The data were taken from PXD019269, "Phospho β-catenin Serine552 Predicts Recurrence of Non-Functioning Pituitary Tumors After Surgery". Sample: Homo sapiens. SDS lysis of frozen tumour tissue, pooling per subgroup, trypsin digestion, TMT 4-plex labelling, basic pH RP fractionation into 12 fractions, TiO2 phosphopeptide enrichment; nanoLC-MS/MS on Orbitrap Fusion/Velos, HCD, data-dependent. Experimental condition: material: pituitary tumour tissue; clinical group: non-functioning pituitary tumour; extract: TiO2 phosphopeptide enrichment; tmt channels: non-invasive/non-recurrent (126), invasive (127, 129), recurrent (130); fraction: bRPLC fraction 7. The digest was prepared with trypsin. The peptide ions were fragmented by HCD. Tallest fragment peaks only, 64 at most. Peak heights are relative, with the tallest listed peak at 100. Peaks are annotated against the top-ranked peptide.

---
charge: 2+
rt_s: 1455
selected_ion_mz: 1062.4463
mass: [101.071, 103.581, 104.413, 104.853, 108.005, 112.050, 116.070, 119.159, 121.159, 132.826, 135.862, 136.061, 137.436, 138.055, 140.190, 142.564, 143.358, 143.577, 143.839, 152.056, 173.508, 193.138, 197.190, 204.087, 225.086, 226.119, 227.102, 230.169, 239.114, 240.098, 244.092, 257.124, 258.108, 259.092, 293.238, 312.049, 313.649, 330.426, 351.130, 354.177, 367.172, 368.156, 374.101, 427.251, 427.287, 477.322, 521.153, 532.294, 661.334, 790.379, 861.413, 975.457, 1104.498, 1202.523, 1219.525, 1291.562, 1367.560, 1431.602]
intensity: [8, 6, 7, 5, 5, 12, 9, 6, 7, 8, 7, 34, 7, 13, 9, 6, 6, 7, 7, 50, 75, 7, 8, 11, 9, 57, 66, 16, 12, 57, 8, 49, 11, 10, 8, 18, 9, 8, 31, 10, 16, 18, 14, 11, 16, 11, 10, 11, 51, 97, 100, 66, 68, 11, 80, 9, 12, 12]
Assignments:
- y1+, 116.070
- b4+, 532.294
- b5+, 661.334
- b6+, 790.379
- b7+, 861.413
- b8+, 975.457
- b9+, 1104.498
- b10+, 1219.525
- y2-H2O+, 226.119
- y2-NH3+, 227.102
- y3-H2O+, 354.177
- b12-CH4SO+, 1431.602
- EQ-H2O internal, 240.098
- NE internal, 244.092
- QQ internal, 257.124
- EQ internal, 258.108
- EE internal, 259.092
- EDM[Oxidation]E internal, 521.153
- Imm-Q, 101.071
- intact tag, 230.169
Candidate: [TMT6plex]-GSGTEEANEDM[Oxidation]EEQQQP - 99%
Modifications: a TMT 6/10/11-plex tag on the N-terminus and oxidation on M11
Precursor error: -0.9 ppm
Explained intensity: 61%
Backbone bonds with an ion: 8 of 16
Source protein: Large neutral amino acids transporter small subunit 2 (SLC7A8, Q9UHI5)
Measured neutral mass: 2122.878 Da
Cleavage: one end was not made by the enzyme
Stretches of unproven order: G1-T4, M11-Q16